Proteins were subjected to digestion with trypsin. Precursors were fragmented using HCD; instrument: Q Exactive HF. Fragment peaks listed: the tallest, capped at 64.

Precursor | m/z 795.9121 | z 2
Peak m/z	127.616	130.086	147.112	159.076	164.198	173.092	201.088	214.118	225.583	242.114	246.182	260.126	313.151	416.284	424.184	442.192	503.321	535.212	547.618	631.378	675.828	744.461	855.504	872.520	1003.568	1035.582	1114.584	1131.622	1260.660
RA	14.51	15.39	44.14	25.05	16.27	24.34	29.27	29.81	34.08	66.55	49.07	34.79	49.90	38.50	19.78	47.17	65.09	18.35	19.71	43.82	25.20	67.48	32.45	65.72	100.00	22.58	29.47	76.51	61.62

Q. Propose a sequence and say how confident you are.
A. {"TGTAEQMQLQSGIVK": "99%"}

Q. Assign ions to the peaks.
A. 1003.568 [y9] | 1131.622 [y10] | 744.461 [y7] | 242.114 [b3-H2O] | 872.520 [y8] | 503.321 [y5] | 1260.660 [y11] | 313.151 [b4-H2O] | 246.182 [y2] | 442.192 [b5-H2O] | 147.112 [y1] | 631.378 [y6] | 416.284 [y4] | 260.126 [b3] | 855.504 [y8-NH3] | 1114.584 [y10-NH3] | 201.088 [AE internal] | 159.076 [b2] | 173.092 [TA internal] | 130.086 [y1-NH3]

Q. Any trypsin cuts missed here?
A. No missed sites.